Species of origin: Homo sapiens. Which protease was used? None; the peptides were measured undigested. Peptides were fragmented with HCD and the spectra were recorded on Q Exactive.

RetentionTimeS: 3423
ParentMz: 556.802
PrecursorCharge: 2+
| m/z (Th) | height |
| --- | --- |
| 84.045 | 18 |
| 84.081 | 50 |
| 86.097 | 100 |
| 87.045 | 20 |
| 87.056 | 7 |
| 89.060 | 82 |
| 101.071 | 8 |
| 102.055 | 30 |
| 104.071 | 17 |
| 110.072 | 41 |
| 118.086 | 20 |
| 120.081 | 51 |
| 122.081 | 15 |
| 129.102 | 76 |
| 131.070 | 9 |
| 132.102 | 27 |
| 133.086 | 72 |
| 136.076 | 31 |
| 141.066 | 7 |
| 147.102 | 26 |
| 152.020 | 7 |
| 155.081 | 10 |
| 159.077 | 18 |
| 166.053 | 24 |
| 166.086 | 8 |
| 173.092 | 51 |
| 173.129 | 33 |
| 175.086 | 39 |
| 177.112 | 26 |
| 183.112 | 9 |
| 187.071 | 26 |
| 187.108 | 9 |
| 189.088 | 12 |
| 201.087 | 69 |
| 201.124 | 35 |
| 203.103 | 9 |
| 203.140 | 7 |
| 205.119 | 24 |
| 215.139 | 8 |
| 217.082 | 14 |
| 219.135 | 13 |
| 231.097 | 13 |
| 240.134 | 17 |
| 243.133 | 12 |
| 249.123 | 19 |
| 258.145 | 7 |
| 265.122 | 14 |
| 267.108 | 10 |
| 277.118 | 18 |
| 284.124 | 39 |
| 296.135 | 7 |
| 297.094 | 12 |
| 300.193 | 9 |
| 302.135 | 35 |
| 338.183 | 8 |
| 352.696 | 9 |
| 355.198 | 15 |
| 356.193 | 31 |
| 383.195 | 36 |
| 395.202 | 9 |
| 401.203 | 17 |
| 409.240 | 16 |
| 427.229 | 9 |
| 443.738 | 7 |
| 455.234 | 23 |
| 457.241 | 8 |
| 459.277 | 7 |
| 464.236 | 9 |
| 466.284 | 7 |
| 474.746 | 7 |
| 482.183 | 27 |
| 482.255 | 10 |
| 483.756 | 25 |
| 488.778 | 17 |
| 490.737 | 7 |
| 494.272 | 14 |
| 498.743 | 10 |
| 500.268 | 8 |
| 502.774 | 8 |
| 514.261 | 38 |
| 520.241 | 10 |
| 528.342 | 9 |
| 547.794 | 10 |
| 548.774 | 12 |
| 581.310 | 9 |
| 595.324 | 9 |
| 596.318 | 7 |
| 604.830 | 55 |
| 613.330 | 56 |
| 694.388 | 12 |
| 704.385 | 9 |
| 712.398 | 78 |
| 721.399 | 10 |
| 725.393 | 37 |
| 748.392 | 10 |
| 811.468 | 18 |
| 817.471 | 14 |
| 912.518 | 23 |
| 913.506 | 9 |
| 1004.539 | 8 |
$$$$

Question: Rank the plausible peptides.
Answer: AETVVVSAHSL (99%)

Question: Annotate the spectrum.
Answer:
84.045	E-H2O immonium
86.097	L/I immonium
102.055	E immonium
110.072	H immonium
132.102	y1
173.092	a2
201.087	b2
201.124	y2-H2O
219.135	y2
240.134	int. VSA-H2O
258.145	int. VSA
284.124	b3-H2O
296.135	int. SAH
300.193	int. TVV
302.135	b3
338.183	y3-H2O
356.193	y3
383.195	b4-H2O
395.202	int. VSAH
401.203	b4
427.229	y4
500.268	b5
514.261	y5
547.794	p-H2O²⁺
595.324	y6-H2O
613.330	y6
694.388	y7-H2O
712.398	y7
811.468	y8
912.518	y9

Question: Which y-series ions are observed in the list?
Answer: y1, y2, y3, y4, y5, y6, y7, y8 and y9.